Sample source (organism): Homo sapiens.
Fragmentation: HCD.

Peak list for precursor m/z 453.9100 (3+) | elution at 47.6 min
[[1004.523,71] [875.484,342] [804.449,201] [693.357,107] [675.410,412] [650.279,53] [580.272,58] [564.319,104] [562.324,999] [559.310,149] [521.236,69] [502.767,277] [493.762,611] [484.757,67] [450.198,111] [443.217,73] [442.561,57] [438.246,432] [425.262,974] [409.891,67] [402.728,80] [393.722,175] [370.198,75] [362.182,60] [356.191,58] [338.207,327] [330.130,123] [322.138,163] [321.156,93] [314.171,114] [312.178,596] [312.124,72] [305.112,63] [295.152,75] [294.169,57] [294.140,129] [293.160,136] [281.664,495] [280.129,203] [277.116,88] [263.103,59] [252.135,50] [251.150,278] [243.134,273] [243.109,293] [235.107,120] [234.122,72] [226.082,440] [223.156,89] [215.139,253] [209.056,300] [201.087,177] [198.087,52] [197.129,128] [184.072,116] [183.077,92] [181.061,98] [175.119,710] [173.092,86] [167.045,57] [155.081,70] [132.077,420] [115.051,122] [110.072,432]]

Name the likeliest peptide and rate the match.
NQLEAEIHLHR 99%

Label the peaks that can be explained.
175.12 -> y1 | 312.18 -> y2 | 425.26 -> y3 | 562.32 -> y4 | 281.66 -> y4++ | 675.41 -> y5 | 338.21 -> y5++ | 804.45 -> y6 | 402.73 -> y6++ | 875.48 -> y7 | 438.25 -> y7++ | 1004.52 -> y8 | 502.77 -> y8++ | 559.31 -> y9++ | 243.11 -> b2 | 356.19 -> b3 | 294.17 -> y2-H2O | 295.15 -> y2-NH3 | 393.72 -> y6-H2O++ | 493.76 -> y8-H2O++ | 226.08 -> b2-NH3 | 173.09 -> internal EA-CO | 183.08 -> internal EA-H2O | 201.09 -> internal EA | 215.14 -> internal LE-CO | 223.16 -> internal IH-CO | 243.13 -> internal LE | 251.15 -> internal IH | 314.17 -> internal LEA | 330.13 -> internal EAE | 443.22 -> internal LEAE | 110.07 -> Imm-H

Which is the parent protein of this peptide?
Golgi-associated PDZ and coiled-coil motif-containing protein (GOPC, Q9HD26), residues 238 to 248.

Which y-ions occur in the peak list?
y1, y2, y3, y4, y5, y6, y7, y8 and y9.

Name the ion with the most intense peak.
Assignment for m/z 562.324: y4, i.e. the last 4 residues (HLHR), charge 1+.

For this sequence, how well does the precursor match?
The calculated m/z equals 453.9091; accordingly, the error equals +2.0 ppm.